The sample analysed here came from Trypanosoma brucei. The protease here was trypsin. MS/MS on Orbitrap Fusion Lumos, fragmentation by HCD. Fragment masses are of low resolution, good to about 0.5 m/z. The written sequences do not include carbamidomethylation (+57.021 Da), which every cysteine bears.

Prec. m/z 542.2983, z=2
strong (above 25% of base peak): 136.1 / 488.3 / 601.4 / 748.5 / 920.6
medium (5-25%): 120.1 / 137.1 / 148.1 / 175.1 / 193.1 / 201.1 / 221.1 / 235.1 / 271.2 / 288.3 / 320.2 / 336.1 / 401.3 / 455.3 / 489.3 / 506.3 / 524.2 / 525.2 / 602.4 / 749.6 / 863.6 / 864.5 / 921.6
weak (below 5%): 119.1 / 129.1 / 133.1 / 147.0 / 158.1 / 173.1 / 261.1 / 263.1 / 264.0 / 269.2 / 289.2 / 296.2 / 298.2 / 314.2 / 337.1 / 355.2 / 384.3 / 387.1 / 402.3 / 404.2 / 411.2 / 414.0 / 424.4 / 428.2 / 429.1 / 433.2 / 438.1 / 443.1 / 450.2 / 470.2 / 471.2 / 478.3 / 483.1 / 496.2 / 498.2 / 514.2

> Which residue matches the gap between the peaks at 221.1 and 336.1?
The gap is 115.0, which matches aspartate (D), residue mass 115.0.

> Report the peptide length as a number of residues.
Residue count: 9.

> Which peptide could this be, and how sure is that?
YGDFLSLLR
Estimated probability: 99%

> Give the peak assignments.
120.1 [immonium F] | 158.1 [y(1)-NH3] | 175.1 [y(1)] | 193.1 [a(2)] | 221.1 [b(2)] | 288.3 [y(2)] | 336.1 [b(3)] | 384.3 [y(3)-NH3] | 401.3 [y(3)] | 402.3 [y(3) isotope] | 455.3 [a(4)] | 470.2 [y(4)-H2O] | 488.3 [y(4)] | 489.3 [y(4) isotope] | 601.4 [y(5)] | 602.4 [y(5) isotope] | 748.5 [y(6)] | 749.6 [y(6) isotope] | 863.6 [y(7)] | 864.5 [y(7) isotope] | 920.6 [y(8)] | 921.6 [y(8) isotope]